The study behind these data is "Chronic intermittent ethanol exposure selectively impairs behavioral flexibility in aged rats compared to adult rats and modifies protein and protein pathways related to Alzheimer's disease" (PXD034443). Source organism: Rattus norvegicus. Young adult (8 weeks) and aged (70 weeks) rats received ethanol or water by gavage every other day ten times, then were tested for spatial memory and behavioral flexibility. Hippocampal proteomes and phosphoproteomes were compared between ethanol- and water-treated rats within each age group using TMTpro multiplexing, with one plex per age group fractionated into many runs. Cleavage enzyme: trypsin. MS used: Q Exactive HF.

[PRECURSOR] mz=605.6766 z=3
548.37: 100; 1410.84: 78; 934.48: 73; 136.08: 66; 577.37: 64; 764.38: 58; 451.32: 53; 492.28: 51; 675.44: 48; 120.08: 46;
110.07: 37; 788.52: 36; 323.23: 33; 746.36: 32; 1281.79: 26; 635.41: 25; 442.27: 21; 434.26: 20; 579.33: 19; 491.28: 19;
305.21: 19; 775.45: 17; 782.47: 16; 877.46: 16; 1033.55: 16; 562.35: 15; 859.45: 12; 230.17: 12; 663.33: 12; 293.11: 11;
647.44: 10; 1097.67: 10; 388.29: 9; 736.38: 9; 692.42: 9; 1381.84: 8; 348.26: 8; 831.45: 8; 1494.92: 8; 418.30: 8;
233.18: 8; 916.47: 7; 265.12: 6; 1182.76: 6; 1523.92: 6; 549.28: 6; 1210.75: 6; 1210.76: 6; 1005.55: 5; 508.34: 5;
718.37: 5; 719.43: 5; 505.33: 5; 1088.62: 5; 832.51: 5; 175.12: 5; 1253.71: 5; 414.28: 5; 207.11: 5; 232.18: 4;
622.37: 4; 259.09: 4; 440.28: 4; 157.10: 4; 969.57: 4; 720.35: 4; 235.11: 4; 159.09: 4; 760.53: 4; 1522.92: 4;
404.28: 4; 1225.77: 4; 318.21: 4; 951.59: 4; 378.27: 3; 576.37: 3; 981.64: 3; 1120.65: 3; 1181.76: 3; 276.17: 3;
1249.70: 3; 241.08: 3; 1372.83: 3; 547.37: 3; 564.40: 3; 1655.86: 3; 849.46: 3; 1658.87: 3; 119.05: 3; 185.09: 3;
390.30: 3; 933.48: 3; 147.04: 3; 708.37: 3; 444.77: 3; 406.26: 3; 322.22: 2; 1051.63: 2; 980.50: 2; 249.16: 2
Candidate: (tmtpro)-EDGGTLGVFSPK(tmtpro) (99%)
Modifications: a TMTpro tag on the N-terminus and a TMTpro tag on K12 | Calculated monoisotopic mass: 1814.0071 Da | Precursor mass error: +0.5 ppm | Matched intensity: 39% | Bond coverage: 10 of 11 | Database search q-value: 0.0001 | Residues the ladder does not order: none
Labelled peaks:
immonium F: 120.08
whole tag: 305.21
y3(2+): 318.21
a1: 406.26
b1: 434.26
y1: 451.32
y2: 548.37
b2: 549.28
y3: 635.41
b4: 663.33
a5: 736.38
b5-18: 746.36
b5: 764.38
y4: 782.47
a6: 849.46
b6-18: 859.45
b6: 877.46
b7-18: 916.47
b7: 934.48
a8: 1005.55
b8: 1033.55